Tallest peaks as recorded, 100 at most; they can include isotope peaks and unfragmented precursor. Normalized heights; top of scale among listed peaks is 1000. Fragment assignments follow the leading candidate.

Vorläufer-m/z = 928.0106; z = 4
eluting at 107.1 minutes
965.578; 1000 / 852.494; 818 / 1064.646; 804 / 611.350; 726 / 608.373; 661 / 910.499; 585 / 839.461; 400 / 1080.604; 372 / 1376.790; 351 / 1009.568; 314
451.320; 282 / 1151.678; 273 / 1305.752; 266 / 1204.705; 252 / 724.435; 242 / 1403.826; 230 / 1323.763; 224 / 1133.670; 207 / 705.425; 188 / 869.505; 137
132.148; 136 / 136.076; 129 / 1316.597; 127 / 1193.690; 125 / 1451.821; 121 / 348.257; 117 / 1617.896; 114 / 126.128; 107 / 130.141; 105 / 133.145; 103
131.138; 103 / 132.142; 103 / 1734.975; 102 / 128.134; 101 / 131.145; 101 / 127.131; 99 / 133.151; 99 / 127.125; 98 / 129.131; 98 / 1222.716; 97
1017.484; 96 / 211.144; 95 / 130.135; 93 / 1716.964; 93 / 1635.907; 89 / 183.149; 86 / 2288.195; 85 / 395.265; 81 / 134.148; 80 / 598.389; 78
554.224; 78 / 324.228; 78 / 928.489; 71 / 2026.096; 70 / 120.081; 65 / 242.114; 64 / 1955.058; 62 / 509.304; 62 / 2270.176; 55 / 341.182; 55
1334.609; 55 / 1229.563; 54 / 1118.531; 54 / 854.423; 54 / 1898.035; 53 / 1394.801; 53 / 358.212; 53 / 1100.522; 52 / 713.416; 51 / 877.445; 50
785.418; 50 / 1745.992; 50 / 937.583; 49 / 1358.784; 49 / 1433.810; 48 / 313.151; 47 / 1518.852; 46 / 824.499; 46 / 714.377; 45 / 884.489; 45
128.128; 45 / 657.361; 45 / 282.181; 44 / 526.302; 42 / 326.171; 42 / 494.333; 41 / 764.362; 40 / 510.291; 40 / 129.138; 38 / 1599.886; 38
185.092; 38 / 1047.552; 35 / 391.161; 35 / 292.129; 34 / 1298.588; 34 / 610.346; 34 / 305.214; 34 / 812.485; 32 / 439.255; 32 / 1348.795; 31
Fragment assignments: Imm-F (120.081); tag reporter (126.128); tag reporter (127.125); tag reporter (127.131); tag reporter (128.128); tag reporter (128.134); tag reporter (129.131); tag reporter (129.138); tag reporter (130.135); tag reporter (130.141); tag reporter (131.138); tag reporter (131.145); tag reporter (132.142); tag reporter (132.148); tag reporter (133.145); tag reporter (133.151); tag reporter (134.148); Imm-Y (136.076); internal-PL-CO (183.149); internal-PL (211.144); internal-YGA (292.129); whole tag (305.214); internal-PLL (324.228); internal-DPL (326.171); internal-PFL (358.212); internal-GAFD (391.161); internal-PLLA (395.265); internal-DPLL (439.255); y1 (451.320); internal-PLLAV (494.333); b2 (509.304); b3 (608.373); y2 (611.350); b4 (705.425); y3 (724.435); a5 (824.499); y4 (839.461); b5 (852.494); y5 (910.499); a6 (937.583); b6 (965.578); y6 (1009.568); b7 (1064.646); y7 (1080.604); b8-H2O (1133.670); b8 (1151.678); y8 (1193.690); b9-H2O (1204.705); b9 (1222.716); b10-H2O (1305.752); b10 (1323.763); b11-H2O (1376.790); b11 (1394.801); y10 (1403.826); b12-H2O (1433.810); b12 (1451.821); y11 (1518.852); b14-H2O (1635.907); b15-H2O (1734.975); b16-H2O (1898.035); b17-H2O (1955.058); b18-H2O (2026.096); b20-H2O (2288.195)
Candidate: (tmtpro)-GFVPFLVSATAGTTVYGAFDPLLAVADIC(cam)K(tmtpro)
P(correct): 0.99
Other candidates: nothing close
Elemental formula: C161[13C]14H272N34[15N]4O47S | Theoretical neutral mass: 3708.0134 Da | Precursor error: -0.0 ppm | Matched intensity: 84% | Cleavages seen: 21 of 29 | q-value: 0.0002 | Source protein: Glutamate decarboxylase 2 (Gad2, Q05683) | Protein positions: 326-355 | Taxon: Rattus norvegicus | Neutral mass: 3708.013 Da | Order not shown by the fragments: G1-F2, T13-F19, P21-L22

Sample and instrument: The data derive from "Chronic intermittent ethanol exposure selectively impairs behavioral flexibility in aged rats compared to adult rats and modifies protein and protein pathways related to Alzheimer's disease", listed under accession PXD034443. Origin (species): Rattus norvegicus. The sample: material: hippocampus; time: young adult (8 weeks old at start); tmt mix: ethanol gavage and water gavage rats; fraction: 24. Cleaved with trypsin. The data come from Q Exactive HF.